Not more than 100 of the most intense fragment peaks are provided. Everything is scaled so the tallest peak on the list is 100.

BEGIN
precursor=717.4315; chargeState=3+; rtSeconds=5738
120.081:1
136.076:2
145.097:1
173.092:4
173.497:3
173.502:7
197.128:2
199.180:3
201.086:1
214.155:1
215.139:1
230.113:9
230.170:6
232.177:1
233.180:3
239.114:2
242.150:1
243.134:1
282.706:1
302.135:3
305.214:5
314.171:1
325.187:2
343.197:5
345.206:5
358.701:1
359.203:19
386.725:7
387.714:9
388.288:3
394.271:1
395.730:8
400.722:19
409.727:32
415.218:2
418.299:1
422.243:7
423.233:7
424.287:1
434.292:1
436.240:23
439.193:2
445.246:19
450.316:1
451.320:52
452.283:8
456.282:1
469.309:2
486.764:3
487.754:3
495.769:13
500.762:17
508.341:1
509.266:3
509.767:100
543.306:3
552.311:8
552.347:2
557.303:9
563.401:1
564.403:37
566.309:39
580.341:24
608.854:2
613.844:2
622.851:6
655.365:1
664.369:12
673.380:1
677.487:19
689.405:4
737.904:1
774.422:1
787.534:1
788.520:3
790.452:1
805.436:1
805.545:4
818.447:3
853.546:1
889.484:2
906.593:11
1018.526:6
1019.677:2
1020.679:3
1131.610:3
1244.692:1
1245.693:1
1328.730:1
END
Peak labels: {"451.320": "y1", "564.403": "y2", "282.706": "y2++", "677.487": "y3", "805.545": "y4", "434.292": "y1-NH3", "787.534": "y4-H2O", "788.520": "y4-NH3", "1328.730": "b9-NH3", "305.214": "intact tag"}
Candidate: [+304.2071]-NLELLSEIEQLIK[+304.2071]
Conf.: 90%
Mods: a TMTpro tag on the N-terminus and a TMTpro tag on K13
Calculated mass: 2149.2855 Da
Backbone bonds with an ion: 4 of 12
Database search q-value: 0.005
Protein: Serine/threonine-protein kinase MRCK alpha (Cdc42bpa, O54874)
Residues: 921-933
Protein's organism: Rattus norvegicus

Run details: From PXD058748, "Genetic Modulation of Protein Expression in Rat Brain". Sample from Rattus norvegicus. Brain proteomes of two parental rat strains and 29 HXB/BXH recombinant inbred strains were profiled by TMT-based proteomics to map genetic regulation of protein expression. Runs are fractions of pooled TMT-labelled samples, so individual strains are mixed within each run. Recorded for this sample: material: whole brain. Protease: trypsin. Mass spectrometer Orbitrap Fusion, fragmentation HCD.